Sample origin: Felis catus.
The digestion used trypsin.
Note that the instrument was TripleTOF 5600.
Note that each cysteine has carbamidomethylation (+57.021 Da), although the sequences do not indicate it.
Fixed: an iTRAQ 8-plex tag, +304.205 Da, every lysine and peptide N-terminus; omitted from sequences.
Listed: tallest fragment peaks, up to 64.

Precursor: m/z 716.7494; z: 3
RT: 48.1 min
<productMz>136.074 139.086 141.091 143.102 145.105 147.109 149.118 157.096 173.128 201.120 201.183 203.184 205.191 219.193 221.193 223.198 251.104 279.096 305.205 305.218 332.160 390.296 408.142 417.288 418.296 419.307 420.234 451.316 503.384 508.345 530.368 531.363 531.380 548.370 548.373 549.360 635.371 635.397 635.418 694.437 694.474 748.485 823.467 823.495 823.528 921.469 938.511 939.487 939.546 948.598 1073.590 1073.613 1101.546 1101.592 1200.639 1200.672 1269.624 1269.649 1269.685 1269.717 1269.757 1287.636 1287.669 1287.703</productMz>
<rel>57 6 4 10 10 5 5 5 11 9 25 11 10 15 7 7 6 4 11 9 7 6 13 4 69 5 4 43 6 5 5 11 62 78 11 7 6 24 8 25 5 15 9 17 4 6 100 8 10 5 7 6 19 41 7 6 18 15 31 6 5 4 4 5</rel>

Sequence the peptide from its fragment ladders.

For precursor m/z 716.7494 and charge 3+: neutral mass 2147.226 Da.

y series read C-terminus first; origin at water plus a proton (19.018):
y1 451.316: +432.298 = K(+304.21)
y2 548.370: +97.054 = P
y3 635.397: +87.027 = S
y4 748.485: +113.088 = L/I
y6 948.598: +200.113 = tentatively L/I + S, or T + V, order unknown
Gap from the last y ion to MH+: 1199.64 = an unresolved gap

b ions, from the N-terminus, starting at a proton (1.007):
b1 418.296: +417.289 = L/I with the terminal +304.21
b2 531.380: +113.084 = L/I
b3 694.437: +163.057 = Y
b4 823.495: +129.058 = E
b5 938.511: +115.016 = D
b6 1101.592: +163.081 = Y

Joining the ladders at b 1101.592 and y 948.598: 99.05 = V

From these steps alone: LLYEDYV{200.113}LSPK. Read L as L or I.

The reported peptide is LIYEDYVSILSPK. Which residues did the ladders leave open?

200.113: SI, 200.116 by calculation
Its calculated mass is 2147.234 Da, and the precursor gives 2147.226.

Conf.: near certain, 99%
Labelled peaks:
- imm Y, 136.074
- int DY-CO, 251.104
- int DY, 279.096
- a1, 390.296
- int YED, 408.142
- b1, 418.296
- y1, 451.316
- a2, 503.384
- b2, 531.380
- y2, 548.370
- y3, 635.397
- b3, 694.437
- y4, 748.485
- b4, 823.495
- b5, 938.511
- y6, 948.598
- b6, 1101.592
- b7, 1200.639
- b8-H2O, 1269.685
- b8, 1287.669